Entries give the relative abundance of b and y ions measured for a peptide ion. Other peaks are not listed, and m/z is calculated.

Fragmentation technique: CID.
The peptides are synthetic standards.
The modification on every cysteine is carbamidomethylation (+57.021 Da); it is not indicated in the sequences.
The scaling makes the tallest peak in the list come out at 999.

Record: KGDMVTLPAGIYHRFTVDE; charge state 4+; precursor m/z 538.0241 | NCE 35
186.124 1 b2;
216.599 2 b4 2+;
263.087 4 y2;
266.133 7 b5 2+;
301.151 2 b3;
316.657 15 b6 2+;
356.170 3 y8 3+;
362.156 1 y3;
373.199 29 b7 2+;
383.690 2 y6 2+;
421.726 9 b8 2+;
432.191 25 b4;
452.220 5 y7 2+;
457.244 8 b9 2+;
463.203 9 y4;
468.902 633 y12 3+;
506.596 51 y13 3+;
513.942 5 b14 3+;
531.260 18 b5;
533.751 1 y8 2+;
540.279 1 y14 3+;
542.297 1 b11 2+;
562.964 5 b15 3+;
573.302 4 y15 3+;
590.293 6 y9 2+;
596.647 3 b16 3+;
610.272 4 y5;
616.982 5 y16 3+;
618.804 17 y10 2+;
623.829 4 b12 2+;
629.670 26 b17 3+;
632.307 103 b6;
654.323 23 y11 2+;
655.324 8 y17 3+;
668.012 37 b18 3+;
674.331 13 y18 3+;
692.358 8 b13 2+;
702.849 999 y12 2+;
745.391 135 b7;
759.391 47 y13 2+;
766.373 2 y6;
770.409 1 b14 2+;
809.915 110 y14 2+;
842.444 1 b8;
859.449 2 y15 2+;
894.467 1 b16 2+;
903.432 1 y7;
913.481 1 b9;
970.503 1 b10;
1066.495 1 y8;
1236.601 1 y10

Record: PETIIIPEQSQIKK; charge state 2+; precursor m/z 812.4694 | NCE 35
227.103 4 b2;
275.208 6 y2;
328.150 87 b3;
388.292 5 y3;
441.234 104 b4;
479.272 8 y8 2+;
516.350 4 y4;
554.318 218 b5;
592.356 6 y10 2+;
603.382 17 y5;
648.898 10 y11 2+;
667.403 167 b6;
699.422 95 y12 2+;
731.441 25 y6;
739.417 6 b13 2+;
764.455 22 b7;
860.484 13 y7;
893.498 8 b8;
957.536 999 y8;
1021.556 7 b9;
1070.620 355 y9;
1108.589 5 b10;
1183.704 173 y10;
1236.647 6 b11;
1296.789 24 y11;
1349.731 16 b12;
1397.836 23 y12;
1477.826 12 b13;
1526.879 1 y13

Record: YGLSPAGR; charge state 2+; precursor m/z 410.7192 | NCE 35
175.119 4 y1;
221.092 365 b2;
232.140 19 y2;
244.135 5 y5 2+;
300.677 60 y6 2+;
303.178 22 y3;
329.188 2 y7 2+;
334.176 309 b3;
400.230 960 y4;
421.208 229 b4;
487.262 999 y5;
518.261 7 b5;
589.298 8 b6;
600.346 378 y6;
646.320 3 b7;
657.368 195 y7

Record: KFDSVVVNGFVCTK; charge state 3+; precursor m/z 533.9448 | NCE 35
248.160 53 y2;
254.133 50 y4 2+;
276.171 65 b2;
289.153 21 b5 2+;
327.668 153 y5 2+;
338.687 246 b6 2+;
356.178 70 y6 2+;
388.221 587 b7 2+;
391.198 30 b3;
408.191 388 y3;
413.200 498 y7 2+;
445.243 304 b8 2+;
462.734 230 y8 2+;
473.753 303 b9 2+;
478.230 39 b4;
507.260 936 y4;
512.268 315 y9 2+;
547.287 167 b10 2+;
577.298 366 b5;
596.822 224 b11 2+;
605.318 24 y11 2+;
654.328 298 y5;
662.832 149 y12 2+;
676.366 999 b6;
711.349 466 y6;
727.361 326 b13 2+;
736.366 29 y13 2+;
775.435 341 b7;
825.392 390 y7;
889.478 34 b8;
924.461 34 y8;
946.499 70 b9;
1093.568 15 b10

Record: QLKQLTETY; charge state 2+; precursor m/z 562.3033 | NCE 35
182.081 320 y1;
242.150 83 b2;
283.129 799 y2;
306.197 1 b5 2+;
356.721 13 b6 2+;
370.245 44 b3;
412.171 255 y3;
421.243 76 b7 2+;
441.732 45 y7 2+;
471.766 999 b8 2+;
498.274 35 y8 2+;
498.303 35 b4;
513.219 360 y4;
611.388 244 b5;
626.303 79 y5;
712.435 224 b6;
754.362 111 y6;
841.478 491 b7;
882.457 255 y7;
942.525 165 b8;
995.541 7 y8

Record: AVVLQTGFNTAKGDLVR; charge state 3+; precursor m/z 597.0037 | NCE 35
171.113 20 b2;
175.119 1 y1;
194.139 1 y3 2+;
251.653 1 y4 2+;
270.181 155 b3;
274.187 2 y2;
280.164 1 y5 2+;
344.211 9 y6 2+;
379.730 7 y7 2+;
383.265 121 b4;
387.271 10 y3;
430.253 35 y8 2+;
487.275 26 y9 2+;
502.298 6 y4;
511.324 67 b5;
559.320 20 y5;
560.809 63 y10 2+;
589.320 295 y11 2+;
612.372 51 b6;
639.844 587 y12 2+;
644.356 4 b13 2+;
669.393 9 b7;
687.415 3 y6;
701.870 4 b14 2+;
703.873 999 y13 2+;
758.412 5 b15 2+;
758.452 5 y7;
760.415 963 y14 2+;
807.946 5 b16 2+;
816.461 9 b8;
859.483 6 y16 2+;
859.500 6 y8;
930.504 8 b9;
973.543 1 y9;
1031.552 3 b10;
1102.589 6 b11;
1287.706 1 b13

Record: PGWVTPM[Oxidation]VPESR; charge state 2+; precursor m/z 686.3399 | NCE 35
262.151 71 y2;
341.161 215 b3;
367.679 2 y6 2+;
391.194 6 y3;
416.205 20 y7 2+;
440.229 196 b4;
466.729 28 y8 2+;
488.246 287 y4;
516.263 2 y9 2+;
541.277 257 b5;
587.315 31 y5;
609.303 68 y10 2+;
638.330 21 b6;
734.350 23 y6;
785.365 20 b7;
831.403 999 y7;
884.433 175 b8;
932.451 665 y8;
981.486 5 b9;
1031.519 222 y9;
1110.529 80 b10;
1197.561 8 b11;
1217.598 21 y10;
1274.620 17 y11

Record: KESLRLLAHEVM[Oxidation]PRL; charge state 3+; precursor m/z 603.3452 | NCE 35
173.092 2 b3 2+;
193.132 4 y3 2+;
258.145 22 b2;
307.685 3 b5 2+;
316.183 10 y5 2+;
345.177 7 b3;
364.227 15 b6 2+;
385.256 90 y3;
420.769 37 b7 2+;
449.234 193 y7 2+;
456.287 88 b8 2+;
458.261 18 b4;
484.753 60 y8 2+;
524.817 364 b9 2+;
532.291 148 y4;
541.295 37 y9 2+;
589.338 529 b10 2+;
597.837 29 y10 2+;
614.362 25 b5;
631.360 315 y5;
638.872 146 b11 2+;
712.390 117 b12 2+;
727.446 46 b6;
732.429 53 y12 2+;
760.402 317 y6;
775.945 604 y13 2+;
838.967 115 b14 2+;
840.467 999 y14 2+;
840.530 999 b7;
897.461 62 y7;
911.567 140 b8;
968.498 37 y8;
1048.626 15 b9;
1081.582 3 y9;
1177.669 1 b10;
1194.666 2 y10

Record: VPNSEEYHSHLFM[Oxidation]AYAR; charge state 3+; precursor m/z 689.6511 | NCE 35
197.128 27 b2;
205.113 3 y3 2+;
246.156 23 y2;
311.171 49 b3;
314.150 23 y5 2+;
387.684 31 y6 2+;
398.203 48 b4;
409.219 77 y3;
444.226 125 y7 2+;
478.709 55 b8 2+;
480.257 159 y4;
512.755 144 y8 2+;
522.225 60 b9 2+;
527.246 125 b5;
556.271 383 y9 2+;
590.755 333 b10 2+;
624.801 999 y10 2+;
627.292 250 y5;
647.297 541 b11 2+;
706.332 727 y11 2+;
720.831 127 b12 2+;
770.854 552 y12 2+;
774.360 707 y6;
819.352 42 b7;
829.867 51 b14 2+;
887.444 413 y7;
946.917 37 b16 2+;
956.411 182 b8;
1024.503 123 y8;
1043.443 95 b9;
1111.535 115 y9;
1180.502 34 b10;
1248.594 20 y10;
1293.586 3 b11;
1411.658 2 y11;
1440.654 1 b12